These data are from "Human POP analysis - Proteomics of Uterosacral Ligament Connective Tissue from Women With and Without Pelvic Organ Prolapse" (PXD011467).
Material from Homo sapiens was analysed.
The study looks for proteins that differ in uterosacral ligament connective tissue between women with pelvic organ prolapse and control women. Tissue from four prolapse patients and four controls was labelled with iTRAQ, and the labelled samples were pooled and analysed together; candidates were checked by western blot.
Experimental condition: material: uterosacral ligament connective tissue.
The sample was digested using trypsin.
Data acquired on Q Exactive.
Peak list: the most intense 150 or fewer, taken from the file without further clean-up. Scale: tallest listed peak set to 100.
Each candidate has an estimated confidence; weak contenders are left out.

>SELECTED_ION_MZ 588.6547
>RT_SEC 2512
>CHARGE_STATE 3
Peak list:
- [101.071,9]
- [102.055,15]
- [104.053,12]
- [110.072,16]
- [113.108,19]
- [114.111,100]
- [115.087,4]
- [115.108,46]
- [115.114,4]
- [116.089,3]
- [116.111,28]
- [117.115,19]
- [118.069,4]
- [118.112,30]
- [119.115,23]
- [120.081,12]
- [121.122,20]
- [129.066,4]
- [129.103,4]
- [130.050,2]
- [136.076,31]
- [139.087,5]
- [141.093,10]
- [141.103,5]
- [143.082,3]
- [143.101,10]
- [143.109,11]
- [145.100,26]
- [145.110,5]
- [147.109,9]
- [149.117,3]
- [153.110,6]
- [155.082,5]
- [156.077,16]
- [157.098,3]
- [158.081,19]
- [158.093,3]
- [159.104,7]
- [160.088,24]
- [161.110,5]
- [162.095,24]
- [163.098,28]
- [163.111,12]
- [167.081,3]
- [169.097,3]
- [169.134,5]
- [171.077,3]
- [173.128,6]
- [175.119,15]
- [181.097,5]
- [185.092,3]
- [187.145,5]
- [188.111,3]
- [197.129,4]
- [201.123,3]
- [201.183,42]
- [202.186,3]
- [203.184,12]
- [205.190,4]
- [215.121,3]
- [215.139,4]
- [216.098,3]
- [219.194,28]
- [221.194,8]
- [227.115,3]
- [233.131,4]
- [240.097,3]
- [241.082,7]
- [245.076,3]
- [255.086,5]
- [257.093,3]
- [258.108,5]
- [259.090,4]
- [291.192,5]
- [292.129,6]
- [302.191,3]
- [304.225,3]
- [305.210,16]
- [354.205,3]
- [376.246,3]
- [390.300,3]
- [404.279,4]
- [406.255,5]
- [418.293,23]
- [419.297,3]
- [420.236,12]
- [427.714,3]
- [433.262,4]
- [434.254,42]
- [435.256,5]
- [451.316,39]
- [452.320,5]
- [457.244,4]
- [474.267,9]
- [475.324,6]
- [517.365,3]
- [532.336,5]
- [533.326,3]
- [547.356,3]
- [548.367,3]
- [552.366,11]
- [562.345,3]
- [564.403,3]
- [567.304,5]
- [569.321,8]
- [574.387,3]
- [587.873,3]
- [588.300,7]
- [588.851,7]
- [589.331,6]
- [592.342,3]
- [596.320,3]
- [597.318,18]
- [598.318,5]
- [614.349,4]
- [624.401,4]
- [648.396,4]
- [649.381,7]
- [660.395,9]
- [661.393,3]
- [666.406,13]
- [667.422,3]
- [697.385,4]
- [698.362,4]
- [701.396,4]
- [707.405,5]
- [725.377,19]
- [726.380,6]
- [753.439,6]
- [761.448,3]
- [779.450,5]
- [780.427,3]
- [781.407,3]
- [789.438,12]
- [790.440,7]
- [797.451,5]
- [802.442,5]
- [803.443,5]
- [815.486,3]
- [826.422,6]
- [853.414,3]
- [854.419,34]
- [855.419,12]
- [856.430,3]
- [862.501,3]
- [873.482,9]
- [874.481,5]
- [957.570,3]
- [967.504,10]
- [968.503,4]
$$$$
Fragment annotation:
451.316 y1
552.366 y2
666.406 y3
797.451 y4
434.254 b1
597.318 b2
725.377 b3
854.419 b4
967.504 b5
648.396 y3-18
649.381 y3-17
780.427 y4-17
406.255 a1
569.321 a2
697.385 a3
826.422 a4
101.071 imm Q
102.055 imm E
104.053 imm M
136.076 imm Y
305.210 cleaved tag
113.108 reporter ion
114.111 reporter ion
115.108 reporter ion
115.114 reporter ion
116.111 reporter ion
117.115 reporter ion
118.112 reporter ion
119.115 reporter ion
121.122 reporter ion
435.256 b1 13C
452.320 y1 13C
598.318 b2 13C
726.380 b3 13C
855.419 b4 13C
856.430 b4 13C2
968.503 b5 13C
Ranking:
  (itraq8)-EYQELMNTK(itraq8): 99%
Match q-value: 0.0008
Protein: Keratin, type II cytoskeletal 5 (KRT5, P13647)
Residues: 452-460
Taxon: Homo sapiens
Neutral mass: 1762.942 Da
Order not fixed by the main ion series: none